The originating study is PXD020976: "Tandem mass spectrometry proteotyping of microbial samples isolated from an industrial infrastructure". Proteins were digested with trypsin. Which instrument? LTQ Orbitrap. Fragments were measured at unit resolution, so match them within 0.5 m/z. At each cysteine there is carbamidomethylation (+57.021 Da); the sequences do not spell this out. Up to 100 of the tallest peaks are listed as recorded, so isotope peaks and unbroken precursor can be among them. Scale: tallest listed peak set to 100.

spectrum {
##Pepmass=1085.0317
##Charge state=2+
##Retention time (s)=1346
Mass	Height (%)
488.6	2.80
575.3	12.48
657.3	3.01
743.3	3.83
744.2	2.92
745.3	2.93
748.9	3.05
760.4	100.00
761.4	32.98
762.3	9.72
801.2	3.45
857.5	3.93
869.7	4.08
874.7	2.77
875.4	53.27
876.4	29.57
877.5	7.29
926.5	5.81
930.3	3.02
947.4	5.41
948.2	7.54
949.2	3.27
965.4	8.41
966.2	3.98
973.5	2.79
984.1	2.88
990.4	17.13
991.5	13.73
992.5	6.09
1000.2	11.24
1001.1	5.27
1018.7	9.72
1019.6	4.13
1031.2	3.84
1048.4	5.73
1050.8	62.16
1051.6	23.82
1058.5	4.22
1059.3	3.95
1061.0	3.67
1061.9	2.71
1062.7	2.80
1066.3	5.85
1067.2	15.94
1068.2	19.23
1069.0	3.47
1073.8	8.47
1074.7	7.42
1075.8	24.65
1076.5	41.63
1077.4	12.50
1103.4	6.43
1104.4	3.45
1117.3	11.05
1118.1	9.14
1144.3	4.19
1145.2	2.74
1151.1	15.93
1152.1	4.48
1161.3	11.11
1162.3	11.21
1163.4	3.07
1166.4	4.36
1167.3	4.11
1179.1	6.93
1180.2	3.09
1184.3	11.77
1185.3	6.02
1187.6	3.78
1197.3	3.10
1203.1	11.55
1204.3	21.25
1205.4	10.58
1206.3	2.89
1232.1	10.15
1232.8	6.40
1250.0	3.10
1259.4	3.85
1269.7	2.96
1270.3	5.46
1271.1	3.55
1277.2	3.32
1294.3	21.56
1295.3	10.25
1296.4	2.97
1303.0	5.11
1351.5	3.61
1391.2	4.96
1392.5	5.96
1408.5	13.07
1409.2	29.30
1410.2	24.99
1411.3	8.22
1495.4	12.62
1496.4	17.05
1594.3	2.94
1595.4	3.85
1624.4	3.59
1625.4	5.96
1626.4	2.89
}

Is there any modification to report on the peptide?
Negative.

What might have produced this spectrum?
GIFNLESGFTIDDGKSAQGGR
Estimated confidence: 0.99

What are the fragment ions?
575.3 y6, 760.4 y8, 875.4 y9, 990.4 y10, 1103.4 y11, 1204.3 y12, 1351.5 y13, 1408.5 y14, 1495.4 y15, 1000.2 y19++, 965.4 b9, 1066.3 b10, 1294.3 b12, 657.3 b6-NH3, 801.2 b8-NH3, 947.4 b9-H2O, 948.2 b9-NH3, 1048.4 b10-H2O, 1161.3 b11-H2O, 1162.3 b11-NH3, 1392.5 b13-NH3, 1075.8 precursor-H2O++, 876.4 y9 isotope, 949.2 b9-NH3 isotope, 991.5 y10 isotope, 1104.4 y11 isotope, 1163.4 b11-NH3 isotope, 1205.4 y12 isotope, 1295.3 b12 isotope

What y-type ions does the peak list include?
y6, y8, y9, y10, y11, y12, y13, y14, y15 and y19.